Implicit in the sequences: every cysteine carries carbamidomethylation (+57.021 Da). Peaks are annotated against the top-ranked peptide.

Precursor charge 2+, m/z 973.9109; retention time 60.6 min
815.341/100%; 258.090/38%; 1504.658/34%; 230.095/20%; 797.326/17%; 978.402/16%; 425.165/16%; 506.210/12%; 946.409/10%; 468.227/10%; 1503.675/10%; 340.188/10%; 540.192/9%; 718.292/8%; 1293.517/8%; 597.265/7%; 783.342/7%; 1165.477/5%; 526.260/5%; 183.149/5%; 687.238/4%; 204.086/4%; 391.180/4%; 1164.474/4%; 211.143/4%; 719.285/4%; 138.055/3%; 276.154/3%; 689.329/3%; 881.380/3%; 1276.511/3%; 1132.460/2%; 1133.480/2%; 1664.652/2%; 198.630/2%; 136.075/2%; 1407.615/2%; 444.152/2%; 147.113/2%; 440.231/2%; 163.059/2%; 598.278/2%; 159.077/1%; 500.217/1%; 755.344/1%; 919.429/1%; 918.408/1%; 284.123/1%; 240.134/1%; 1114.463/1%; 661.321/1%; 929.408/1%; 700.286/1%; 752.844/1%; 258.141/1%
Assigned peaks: 136.075 (Imm-Y); 147.113 (y1); 159.077 (a2); 183.149 (internal PI-CO); 211.143 (internal PI); 230.095 (internal PC-CO); 258.090 (internal PC); 258.141 (y2-H2O); 276.154 (y2); 284.123 (b3); 340.188 (internal PIE); 391.180 (y3); 425.165 (internal PPDN[Deamidated]); 444.152 (b4); 468.227 (internal PCPI); 500.217 (internal CPIE); 506.210 (y4); 540.192 (internal PPDN[Deamidated]D); 597.265 (internal PCPIE); 689.329 (internal PIEWY); 700.286 (y6-H2O); 718.292 (y6); 783.342 (b7); 797.326 (y7-H2O); 815.341 (y7); 978.402 (y8); 1114.463 (b9-H2O); 1132.460 (b9); 1164.474 (y9); 1165.477 (y9 isotope); 1276.511 (y10-NH3); 1293.517 (y10); 1503.675 (y12)
Proposed sequence: GEPCPIEWYPPDN[Deamidated]DEK (prob. 99%)
Modified residues: deamidation on N13
Formula: C86H119N19O31S
Error: +1.7 ppm
Matched intensity: 79%
Cleavages seen: 11 of 15
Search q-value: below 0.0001
Organism: Sordaria macrospora
Order not fixed by the main ion series: G1-P3, P5-I6, P11-D12

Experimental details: The origin of the sample is Sordaria macrospora. Enzyme: trypsin.